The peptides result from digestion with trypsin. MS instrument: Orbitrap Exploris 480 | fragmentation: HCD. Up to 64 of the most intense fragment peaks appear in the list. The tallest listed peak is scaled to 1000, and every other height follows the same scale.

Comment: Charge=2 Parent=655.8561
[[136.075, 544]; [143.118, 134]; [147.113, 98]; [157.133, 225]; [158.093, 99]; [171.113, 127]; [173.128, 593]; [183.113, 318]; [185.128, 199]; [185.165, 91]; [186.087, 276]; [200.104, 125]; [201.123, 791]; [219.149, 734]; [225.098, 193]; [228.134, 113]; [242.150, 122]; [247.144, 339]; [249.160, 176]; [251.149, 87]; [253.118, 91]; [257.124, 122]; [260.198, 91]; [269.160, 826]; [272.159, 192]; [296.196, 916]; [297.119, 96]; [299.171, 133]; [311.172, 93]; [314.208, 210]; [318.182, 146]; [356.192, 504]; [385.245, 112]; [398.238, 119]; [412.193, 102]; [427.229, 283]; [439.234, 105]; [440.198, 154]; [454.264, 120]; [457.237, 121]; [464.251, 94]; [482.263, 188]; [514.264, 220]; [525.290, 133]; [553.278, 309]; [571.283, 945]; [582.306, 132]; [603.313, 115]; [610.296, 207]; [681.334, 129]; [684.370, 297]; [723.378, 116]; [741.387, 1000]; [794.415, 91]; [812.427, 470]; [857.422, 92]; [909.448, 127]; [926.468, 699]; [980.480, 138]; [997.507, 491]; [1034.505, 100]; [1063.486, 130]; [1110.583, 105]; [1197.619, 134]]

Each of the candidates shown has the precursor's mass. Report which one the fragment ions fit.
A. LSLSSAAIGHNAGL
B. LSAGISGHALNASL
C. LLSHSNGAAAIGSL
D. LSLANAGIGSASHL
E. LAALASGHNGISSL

The peptide is LSLANAGIGSASHL (D).

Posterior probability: 99%
Assigned peaks: 269.160 (y_2), 356.192 (y_3), 427.229 (y_4), 514.264 (y_5), 571.283 (y_6), 684.370 (y_7), 741.387 (y_8), 812.427 (y_9), 926.468 (y_10), 997.507 (y_11), 1110.583 (y_12), 1197.619 (y_13), 201.123 (b_2), 314.208 (b_3), 385.245 (b_4), 251.149 (y_2-H2O), 553.278 (y_6-H2O), 723.378 (y_8-H2O), 794.415 (y_9-H2O), 909.448 (y_10-NH3), 980.480 (y_11-NH3), 183.113 (b_2-H2O), 296.196 (b_3-H2O), 482.263 (b_5-NH3), 173.128 (a_2), 143.118 (internal GI-CO), 157.133 (internal LA-CO), 158.093 (internal AN-CO), 171.113 (internal GI), 185.128 (internal LA), 186.087 (internal AN), 225.098 (internal SH), 228.134 (internal GIG), 242.150 (internal AGI), 257.124 (internal ANA), 272.159 (internal SLA), 299.171 (internal LAN)